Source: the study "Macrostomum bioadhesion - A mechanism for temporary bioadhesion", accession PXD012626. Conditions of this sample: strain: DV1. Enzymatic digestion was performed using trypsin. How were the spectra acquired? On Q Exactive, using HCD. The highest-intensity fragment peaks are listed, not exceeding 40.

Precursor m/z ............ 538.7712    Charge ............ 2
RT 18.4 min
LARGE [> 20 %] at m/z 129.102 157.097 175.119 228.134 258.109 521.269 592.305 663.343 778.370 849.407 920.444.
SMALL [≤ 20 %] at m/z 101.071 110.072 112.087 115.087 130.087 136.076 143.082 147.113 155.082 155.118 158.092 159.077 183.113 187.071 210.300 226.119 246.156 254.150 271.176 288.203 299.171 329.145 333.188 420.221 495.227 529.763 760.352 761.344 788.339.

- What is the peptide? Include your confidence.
    GVAADAATSSAR (0.99)

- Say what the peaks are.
  112.087 -> immonium R-NH3, 115.087 -> int(AA-CO), 129.102 -> a(2), 143.082 -> int(AA), 157.097 -> b(2), 158.092 -> y(1)-NH3, 159.077 -> int(SA), 175.119 -> y(1), 187.071 -> int(AD), 228.134 -> b(3), 246.156 -> y(2), 258.109 -> int(AAD), 271.176 -> a(4), 299.171 -> b(4), 329.145 -> int(AADA), 333.188 -> y(3), 420.221 -> y(4), 521.269 -> y(5), 529.763 -> prec-H2O++, 592.305 -> y(6), 663.343 -> y(7), 760.352 -> y(8)-H2O, 761.344 -> y(8)-NH3, 778.370 -> y(8), 849.407 -> y(9), 920.444 -> y(10)

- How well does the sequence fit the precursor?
  By calculation the m/z is 538.7702, which means an error of +1.9 ppm.

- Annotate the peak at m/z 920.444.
  The identity of the m/z 920.444 peak is y(10): the last 10 residues (AADAATSSAR), charge 1+.